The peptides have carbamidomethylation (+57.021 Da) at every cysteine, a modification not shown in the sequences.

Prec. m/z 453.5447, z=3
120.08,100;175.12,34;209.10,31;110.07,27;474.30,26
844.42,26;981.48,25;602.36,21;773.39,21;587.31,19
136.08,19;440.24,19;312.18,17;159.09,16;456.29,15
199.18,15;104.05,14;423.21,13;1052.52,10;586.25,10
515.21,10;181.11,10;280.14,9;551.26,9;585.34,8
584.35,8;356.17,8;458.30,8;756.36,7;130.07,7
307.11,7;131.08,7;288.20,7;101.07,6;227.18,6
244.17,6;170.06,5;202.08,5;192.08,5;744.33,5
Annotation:
y1: 175.12
y2: 312.18
y3: 440.24
y4: 587.31
y5: 773.39
y6: 844.42
y7: 981.48
y8: 1052.52
b2: 307.11
b4: 515.21
b5: 586.25
y3-NH3: 423.21
y5-NH3: 756.36
AH-CO internal: 181.11
AH internal: 209.10
AHA internal: 280.14
FAH internal: 356.17
imm Q: 101.07
imm M: 104.05
imm H: 110.07
imm F: 120.08
imm W: 159.09
Sequence: [Formyl]-MFAHAWFQHR, highly likely
PTMs: formylation on the N-terminus
Calculated mass: 1357.6138 Da
Precursor error: -1.2 ppm
Share of listed intensity explained: 71%
Cleavages seen: 8 of 9
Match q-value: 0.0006
Observed mass: 1357.612 Da
Order not fixed by the main ion series: M1-F2

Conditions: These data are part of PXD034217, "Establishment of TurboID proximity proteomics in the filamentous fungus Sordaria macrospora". This one is from Sordaria macrospora. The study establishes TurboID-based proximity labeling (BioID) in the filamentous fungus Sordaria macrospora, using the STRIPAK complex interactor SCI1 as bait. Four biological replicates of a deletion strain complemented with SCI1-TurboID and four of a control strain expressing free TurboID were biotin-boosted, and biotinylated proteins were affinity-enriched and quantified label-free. Mycelium ground in liquid nitrogen, lysed, SDS-denatured; biotinylated proteins enriched on Strep-Tactin Sepharose, short SDS-PAGE, in-gel trypsin digest, C18 StageTips; nanoLC C18 50 cm, Q Exactive HF, HCD, label-free quantification (MaxQuant). Recorded for this sample: material: mycelium; medium: Sordaria Westergaard's medium with 50 nM biotin and 40 mg/L arginine; time: 4 days growth; treatment: biotin boost 10 µM, 30 min; extract: biotin affinity purification (Strep-Tactin). Protein digestion was performed with trypsin. The mass spectrometer used for acquisition was Q Exactive HF. Charge deconvolution was applied to those fragments whose charge was readable.